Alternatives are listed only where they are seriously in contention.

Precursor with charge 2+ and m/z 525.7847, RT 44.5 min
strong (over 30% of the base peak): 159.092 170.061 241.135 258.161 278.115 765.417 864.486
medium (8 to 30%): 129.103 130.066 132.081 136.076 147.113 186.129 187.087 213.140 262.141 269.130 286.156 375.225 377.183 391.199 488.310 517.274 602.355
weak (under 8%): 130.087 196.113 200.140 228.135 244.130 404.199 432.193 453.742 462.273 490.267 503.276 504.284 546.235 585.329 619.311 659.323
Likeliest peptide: WVYNILDK
Reliability: 99%
Mods: none
Molecular formula: C51H75N11O13
Precursor mass error: +0.3 ppm
Intensity explained: 70%
Cleavages seen: 7 of 7
Protein's organism: Homo sapiens
Order not fixed by the main ion series: none
Annotation: 147.113 (y1+), 262.141 (y2+), 375.225 (y3+), 488.310 (y4+), 602.355 (y5+), 765.417 (y6+), 864.486 (y7+), 286.156 (b2+), 129.103 (y1-H2O+), 130.087 (y1-NH3+), 244.130 (y2-H2O+), 585.329 (y5-NH3+), 546.235 (b4-NH3+), 659.323 (b5-NH3+), 258.161 (a2+), 517.274 (parent-NH3++), 200.140 (int(NI-CO)), 228.135 (int(NI)), 278.115 (int(YN)), 377.183 (int(VYN)), 391.199 (int(YNI)), 490.267 (int(VYNI)), 504.284 (int(YNIL)), 136.076 (Y immonium), 159.092 (W immonium)

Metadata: The sample is from Homo sapiens. Peptides were fragmented with HCD.